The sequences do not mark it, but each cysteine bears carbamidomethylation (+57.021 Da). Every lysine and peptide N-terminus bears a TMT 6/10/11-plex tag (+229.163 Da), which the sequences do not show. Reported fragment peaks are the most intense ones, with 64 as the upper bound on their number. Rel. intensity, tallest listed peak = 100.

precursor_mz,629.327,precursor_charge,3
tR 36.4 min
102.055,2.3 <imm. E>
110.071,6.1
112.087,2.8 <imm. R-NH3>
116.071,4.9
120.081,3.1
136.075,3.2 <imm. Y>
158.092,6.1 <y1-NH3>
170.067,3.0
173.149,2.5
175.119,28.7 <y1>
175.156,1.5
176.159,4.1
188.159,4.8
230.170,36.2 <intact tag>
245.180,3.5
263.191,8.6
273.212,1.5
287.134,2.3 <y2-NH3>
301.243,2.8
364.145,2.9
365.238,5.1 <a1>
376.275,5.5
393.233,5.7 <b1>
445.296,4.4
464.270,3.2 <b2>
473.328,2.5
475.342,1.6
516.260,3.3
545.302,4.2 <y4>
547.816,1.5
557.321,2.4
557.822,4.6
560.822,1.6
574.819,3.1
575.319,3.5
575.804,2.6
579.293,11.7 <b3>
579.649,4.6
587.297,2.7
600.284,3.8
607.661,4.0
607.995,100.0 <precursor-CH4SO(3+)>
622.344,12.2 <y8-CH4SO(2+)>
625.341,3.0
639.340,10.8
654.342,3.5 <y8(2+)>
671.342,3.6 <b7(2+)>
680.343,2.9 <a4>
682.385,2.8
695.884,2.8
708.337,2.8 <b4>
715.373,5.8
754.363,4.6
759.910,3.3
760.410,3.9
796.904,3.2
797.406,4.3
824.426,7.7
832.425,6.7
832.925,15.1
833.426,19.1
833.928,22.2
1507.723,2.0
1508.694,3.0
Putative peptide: YADEM[+15.9949]KEIQER
Confidence: secure, 99%
Calculated mass: 1884.9657 Da | Intensity explained: 52% | From protein: Transcriptional regulator protein Pur-beta (Purb, O35295) | Organism: Mus musculus

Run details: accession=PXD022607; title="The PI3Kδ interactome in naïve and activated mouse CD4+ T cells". Sample source (organism): Mus musculus. Streptavidin pull-down of p110δ-AviTag or control from lysates; in-gel trypsin digestion; TMT10plex labelling; high-pH reversed-phase fractionation; nLC-MS/MS on Q Exactive Plus with HCD. Sample conditions: material: CD4+ T cell blasts; extract: streptavidin affinity purification; mixed: p110δ-AviTag vs control pull-down, unstimulated vs TCR-stimulated. Protease for the digest: trypsin. The peptide ions were fragmented by HCD; the mass spectrometer was Q Exactive Plus.